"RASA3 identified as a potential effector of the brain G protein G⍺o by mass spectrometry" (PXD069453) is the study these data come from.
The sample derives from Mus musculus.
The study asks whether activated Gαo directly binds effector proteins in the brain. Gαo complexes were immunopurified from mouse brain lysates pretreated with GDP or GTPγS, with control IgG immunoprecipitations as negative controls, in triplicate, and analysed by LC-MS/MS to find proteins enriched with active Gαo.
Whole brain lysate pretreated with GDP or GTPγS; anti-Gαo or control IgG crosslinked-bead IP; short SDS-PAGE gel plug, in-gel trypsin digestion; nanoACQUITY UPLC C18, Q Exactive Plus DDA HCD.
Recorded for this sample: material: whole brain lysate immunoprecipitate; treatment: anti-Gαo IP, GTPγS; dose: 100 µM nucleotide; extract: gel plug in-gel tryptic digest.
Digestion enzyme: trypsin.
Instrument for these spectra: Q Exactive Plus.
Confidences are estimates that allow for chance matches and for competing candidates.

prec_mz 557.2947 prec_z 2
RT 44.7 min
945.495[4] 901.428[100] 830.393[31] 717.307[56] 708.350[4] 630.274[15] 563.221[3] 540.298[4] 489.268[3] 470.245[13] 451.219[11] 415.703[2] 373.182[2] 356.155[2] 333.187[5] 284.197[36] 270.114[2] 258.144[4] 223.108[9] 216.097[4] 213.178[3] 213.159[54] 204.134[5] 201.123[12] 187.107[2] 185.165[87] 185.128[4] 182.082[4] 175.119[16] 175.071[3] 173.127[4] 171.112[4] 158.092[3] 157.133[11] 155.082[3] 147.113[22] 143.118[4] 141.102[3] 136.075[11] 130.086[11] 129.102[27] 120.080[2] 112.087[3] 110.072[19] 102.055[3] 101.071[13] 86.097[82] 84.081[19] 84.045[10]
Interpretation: LVALSC(+57.02)HGTR
Confidence: 99%
Mods: carbamidomethylation on C6
Elemental formula: C46H80N16O14S
Theoretical neutral mass: 1112.5761 Da
Precursor error: -1.1 ppm
Explained intensity: 76%
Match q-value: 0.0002
Protein match: Protein TANC2 (Tanc2, A2A690)
Species: Mus musculus
Peaks accounted for: 175.12 y1, 333.19 y3, 470.25 y4, 630.27 y5, 717.31 y6, 830.39 y7, 415.70 y7 2+, 901.43 y8, 451.22 y8 2+, 213.16 b2, 284.20 b3, 158.09 y1-NH3, 185.17 a2, 143.12 internal-VA-CO, 157.13 internal-AL-CO, 171.11 internal-VA, 173.13 internal-LS-CO, 185.13 internal-AL, 201.12 internal-LS, 86.10 imm L/I, 110.07 imm H, 112.09 imm R-NH3